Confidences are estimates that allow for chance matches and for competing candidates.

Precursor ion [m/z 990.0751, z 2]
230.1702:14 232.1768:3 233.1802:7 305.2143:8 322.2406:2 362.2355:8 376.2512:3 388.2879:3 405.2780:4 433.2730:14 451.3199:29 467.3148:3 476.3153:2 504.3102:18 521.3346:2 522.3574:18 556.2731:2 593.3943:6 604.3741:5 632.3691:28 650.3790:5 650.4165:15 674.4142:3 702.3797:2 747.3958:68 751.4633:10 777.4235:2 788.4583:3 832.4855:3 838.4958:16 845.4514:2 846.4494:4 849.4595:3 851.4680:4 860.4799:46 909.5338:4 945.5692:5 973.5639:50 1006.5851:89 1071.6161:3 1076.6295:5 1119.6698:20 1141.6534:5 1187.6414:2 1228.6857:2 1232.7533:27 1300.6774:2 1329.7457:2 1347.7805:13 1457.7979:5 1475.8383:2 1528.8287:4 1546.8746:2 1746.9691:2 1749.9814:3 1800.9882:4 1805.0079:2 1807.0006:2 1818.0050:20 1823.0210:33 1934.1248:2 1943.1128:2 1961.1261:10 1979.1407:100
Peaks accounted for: 451.32 = y1 +K[+304.2071], 522.36 = y2 +A, 593.39 = y3 +A, 650.42 = y4 +G, 751.46 = y5 +T, 838.50 = y6 +S, 909.53 = y7 +A, 1006.59 = y8 +P, 1119.67 = y9 +I, 1232.75 = y10 +I, 1347.78 = y11 +N[+0.9840], 1475.84 = y12 +Q, 1546.87 = y13 +A, 362.24 = b1 +[+304.2071]-G, 433.27 = b2 +A, 504.31 = b3 +A, 632.37 = b4 +Q, 747.40 = b5 +N[+0.9840], 860.48 = b6 +I, 973.56 = b7 +I, 1141.65 = b9 +PA, 1228.69 = b10 +S, 1457.80 = b13 +TGA, 1528.83 = b14 +A, 405.28 = a2, 476.32 = a3, 604.37 = a4, 832.49 = a6, 945.57 = a7, 1979.14 = precursor, 305.21 = cleaved tag
Best match: [+304.2071]-GAAQN[+0.9840]IIPASTGAAK[+304.2071]
Conf.: confident, 99%
Chemical formula: C74[13C]14H149N19[15N]4O27
Theoretical neutral mass: 1978.1344 Da
Share of listed intensity explained: 80%
Protein match: Glyceraldehyde-3-phosphate dehydrogenase (GAPDH, A0A9F2QX93)
Location: 199-213

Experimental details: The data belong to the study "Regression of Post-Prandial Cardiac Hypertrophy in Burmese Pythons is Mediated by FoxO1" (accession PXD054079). Sample origin: Python bivittatus. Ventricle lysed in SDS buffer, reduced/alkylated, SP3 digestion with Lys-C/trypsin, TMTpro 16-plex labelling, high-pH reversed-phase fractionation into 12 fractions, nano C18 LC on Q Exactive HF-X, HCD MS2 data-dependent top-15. Sample details: material: heart ventricle tissue; mixed: pooled feeding timepoints (TMT multiplex). Protease: trypsin. Instrument for these spectra: Q Exactive HF-X. Multiply charged fragments may be listed at their singly charged m/z, since the data were charge-deconvoluted.